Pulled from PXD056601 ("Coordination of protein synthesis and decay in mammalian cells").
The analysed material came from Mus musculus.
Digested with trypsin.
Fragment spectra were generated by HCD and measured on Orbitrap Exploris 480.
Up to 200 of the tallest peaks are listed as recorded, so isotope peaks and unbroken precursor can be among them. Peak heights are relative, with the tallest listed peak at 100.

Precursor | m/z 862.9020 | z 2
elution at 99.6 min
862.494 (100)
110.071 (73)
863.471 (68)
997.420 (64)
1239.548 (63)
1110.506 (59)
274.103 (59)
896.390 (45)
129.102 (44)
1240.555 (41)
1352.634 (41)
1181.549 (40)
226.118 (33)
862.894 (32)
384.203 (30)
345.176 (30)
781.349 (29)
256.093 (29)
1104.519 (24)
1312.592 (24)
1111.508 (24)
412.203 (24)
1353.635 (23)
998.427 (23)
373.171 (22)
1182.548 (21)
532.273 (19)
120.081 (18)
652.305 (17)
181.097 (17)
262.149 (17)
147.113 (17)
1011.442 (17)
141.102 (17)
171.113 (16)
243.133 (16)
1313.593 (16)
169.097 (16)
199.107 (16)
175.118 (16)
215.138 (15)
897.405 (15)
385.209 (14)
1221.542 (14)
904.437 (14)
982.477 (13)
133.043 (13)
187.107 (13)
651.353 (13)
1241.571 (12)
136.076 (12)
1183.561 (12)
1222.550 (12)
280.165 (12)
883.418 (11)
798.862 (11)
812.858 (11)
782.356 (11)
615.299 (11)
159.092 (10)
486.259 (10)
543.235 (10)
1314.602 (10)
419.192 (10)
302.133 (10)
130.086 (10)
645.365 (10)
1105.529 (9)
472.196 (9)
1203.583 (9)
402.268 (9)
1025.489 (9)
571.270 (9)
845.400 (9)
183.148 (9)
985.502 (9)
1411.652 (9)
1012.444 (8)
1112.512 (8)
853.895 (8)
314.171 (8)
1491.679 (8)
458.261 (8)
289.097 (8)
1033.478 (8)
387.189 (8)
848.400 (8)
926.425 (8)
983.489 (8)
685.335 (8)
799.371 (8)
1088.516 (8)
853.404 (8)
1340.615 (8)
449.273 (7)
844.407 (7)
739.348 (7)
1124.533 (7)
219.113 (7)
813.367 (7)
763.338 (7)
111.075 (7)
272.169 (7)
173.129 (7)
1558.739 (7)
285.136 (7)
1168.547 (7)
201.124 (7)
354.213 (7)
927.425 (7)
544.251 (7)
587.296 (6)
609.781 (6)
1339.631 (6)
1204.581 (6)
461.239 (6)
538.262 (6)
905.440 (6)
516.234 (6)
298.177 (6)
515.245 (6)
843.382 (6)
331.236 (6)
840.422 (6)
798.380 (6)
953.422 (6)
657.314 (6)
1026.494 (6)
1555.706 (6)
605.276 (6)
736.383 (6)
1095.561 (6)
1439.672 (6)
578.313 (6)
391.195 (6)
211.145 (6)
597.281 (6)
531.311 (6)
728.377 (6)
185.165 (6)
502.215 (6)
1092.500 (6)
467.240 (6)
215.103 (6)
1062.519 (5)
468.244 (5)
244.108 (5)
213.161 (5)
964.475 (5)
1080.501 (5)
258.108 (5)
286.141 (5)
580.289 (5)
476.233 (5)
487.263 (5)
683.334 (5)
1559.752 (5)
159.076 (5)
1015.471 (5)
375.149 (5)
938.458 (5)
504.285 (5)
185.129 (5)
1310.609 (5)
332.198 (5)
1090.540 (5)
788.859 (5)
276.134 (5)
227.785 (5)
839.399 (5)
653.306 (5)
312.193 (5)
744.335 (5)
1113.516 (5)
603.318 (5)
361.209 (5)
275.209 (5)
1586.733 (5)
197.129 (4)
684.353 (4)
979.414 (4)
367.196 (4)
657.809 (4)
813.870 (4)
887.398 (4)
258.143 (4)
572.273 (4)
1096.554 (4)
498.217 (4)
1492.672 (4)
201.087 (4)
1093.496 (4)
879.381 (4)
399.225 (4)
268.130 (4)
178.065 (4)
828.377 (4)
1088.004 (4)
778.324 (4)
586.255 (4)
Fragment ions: immonium F at 120.081, b2 at 159.076, y1 at 175.118, b3-H2O at 256.093, y2 at 262.149, b3 at 274.103, internal SDV at 302.133, a4 at 345.176, b4 at 373.171, y3 at 391.195, a5 at 458.261, b5 at 486.259, b5 13C at 487.263, y4 at 538.262, b6-H2O at 597.281, b6 at 615.299, y5 at 652.305, y5 13C at 653.306, b7 at 728.377, y6-H2O at 763.338, y6 at 781.349, y6 13C at 782.356, p-H2O++ at 853.895, y8-H2O at 979.414, y8 at 997.420, y8 13C at 998.427, y9-H2O at 1092.500, y9-H2O 13C at 1093.496, y9 at 1110.506, y9 13C at 1111.508, y9 13C2 at 1112.512, y9 13C3 at 1113.516, y10-H2O at 1221.542, y10-H2O 13C at 1222.550, y10 at 1239.548, y10 13C at 1240.555, y11 at 1352.634, y11 13C at 1353.635
Rank 1: ASDVLELTDENFESR [0.99]
Modifications: none; Chemical formula: C72H113N19O30; Precursor mass error: -0.4 ppm; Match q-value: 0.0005; Source protein: Protein disulfide-isomerase A3 (Pdia3, P27773); Protein positions: 24-38; Species: Mus musculus; Observed mass: 1723.789 Da; Order not fixed by the main ion series: A1-S2, T8-D9